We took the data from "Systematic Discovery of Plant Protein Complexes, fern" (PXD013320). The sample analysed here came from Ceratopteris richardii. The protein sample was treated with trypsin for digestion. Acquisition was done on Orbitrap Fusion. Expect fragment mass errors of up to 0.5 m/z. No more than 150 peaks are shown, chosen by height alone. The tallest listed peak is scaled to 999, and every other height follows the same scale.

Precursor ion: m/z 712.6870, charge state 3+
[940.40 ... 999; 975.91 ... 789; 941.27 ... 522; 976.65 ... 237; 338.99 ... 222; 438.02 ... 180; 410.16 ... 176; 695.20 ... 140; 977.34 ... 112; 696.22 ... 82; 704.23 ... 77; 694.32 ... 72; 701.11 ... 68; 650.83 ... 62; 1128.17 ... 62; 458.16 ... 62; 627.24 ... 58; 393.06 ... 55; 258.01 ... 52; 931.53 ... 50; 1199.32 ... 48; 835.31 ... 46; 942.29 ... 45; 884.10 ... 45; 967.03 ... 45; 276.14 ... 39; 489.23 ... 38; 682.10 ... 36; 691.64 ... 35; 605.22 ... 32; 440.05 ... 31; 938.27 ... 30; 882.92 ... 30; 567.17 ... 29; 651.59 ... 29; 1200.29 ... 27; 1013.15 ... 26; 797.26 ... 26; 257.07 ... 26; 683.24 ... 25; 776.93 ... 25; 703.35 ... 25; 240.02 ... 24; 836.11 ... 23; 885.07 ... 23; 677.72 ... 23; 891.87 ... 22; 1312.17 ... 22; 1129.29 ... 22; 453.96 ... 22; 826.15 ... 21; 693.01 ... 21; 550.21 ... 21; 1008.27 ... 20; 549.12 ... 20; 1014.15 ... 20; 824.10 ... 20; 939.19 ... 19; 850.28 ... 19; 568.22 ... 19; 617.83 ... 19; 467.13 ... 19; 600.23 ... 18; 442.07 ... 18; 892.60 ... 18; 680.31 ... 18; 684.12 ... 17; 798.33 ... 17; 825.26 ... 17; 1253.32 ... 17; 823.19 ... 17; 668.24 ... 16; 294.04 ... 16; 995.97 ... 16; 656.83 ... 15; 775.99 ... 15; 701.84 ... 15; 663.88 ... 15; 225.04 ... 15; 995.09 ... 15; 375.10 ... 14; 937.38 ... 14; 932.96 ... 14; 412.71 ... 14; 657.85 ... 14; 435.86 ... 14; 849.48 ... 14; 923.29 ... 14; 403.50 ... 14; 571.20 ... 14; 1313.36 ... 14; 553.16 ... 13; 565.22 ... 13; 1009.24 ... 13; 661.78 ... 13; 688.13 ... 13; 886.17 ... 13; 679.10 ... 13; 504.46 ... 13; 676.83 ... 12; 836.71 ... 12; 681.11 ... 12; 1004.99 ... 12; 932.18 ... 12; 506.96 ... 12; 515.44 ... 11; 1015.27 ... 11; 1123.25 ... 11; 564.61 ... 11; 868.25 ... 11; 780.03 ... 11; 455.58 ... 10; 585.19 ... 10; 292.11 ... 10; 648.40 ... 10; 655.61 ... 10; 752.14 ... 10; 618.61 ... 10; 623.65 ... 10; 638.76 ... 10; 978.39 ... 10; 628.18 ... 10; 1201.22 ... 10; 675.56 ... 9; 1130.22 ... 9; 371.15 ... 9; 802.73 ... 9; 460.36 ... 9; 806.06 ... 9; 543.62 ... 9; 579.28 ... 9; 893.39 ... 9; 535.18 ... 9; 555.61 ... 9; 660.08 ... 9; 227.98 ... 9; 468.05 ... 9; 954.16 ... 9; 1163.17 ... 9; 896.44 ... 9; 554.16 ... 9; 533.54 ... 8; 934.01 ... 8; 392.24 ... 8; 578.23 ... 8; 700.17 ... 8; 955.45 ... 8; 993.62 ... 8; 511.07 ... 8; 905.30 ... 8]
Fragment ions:
| m/z | ion |
|---|---|
| 940.40 | y16++ |
| 975.91 | y17++ |
| 438.02 | y3 |
| 1128.17 | y9 |
| 258.01 | y2-NH3 |
| 1199.32 | y10 |
| 835.31 | y14++ |
| 884.10 | y7 |
| 682.10 | y5 |
| 1200.29 | y10 isotope |
| 1013.15 | y8 |
| 797.26 | y6 |
| 240.02 | b3-NH3 |
| 885.07 | y7 isotope |
| 891.87 | y15++ |
| 1129.29 | y9 isotope |
| 550.21 | b6-H2O |
| 1008.27 | b10 |
| 1014.15 | y8 isotope |
| 798.33 | y6 isotope |
| 1009.24 | b10 isotope |
What it could be:
- GKAPITQQLADESDEDYKK	0.99
Modifications: none
Error: +0.4 ppm
Intensity explained: 40%
Backbone bonds with an ion: 11 of 18
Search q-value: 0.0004
Species: Ceratopteris richardii
Measured neutral mass: 2135.039 Da
Stretches of unproven order: G1-K2, T6-L9, E15-D16, Y17-K19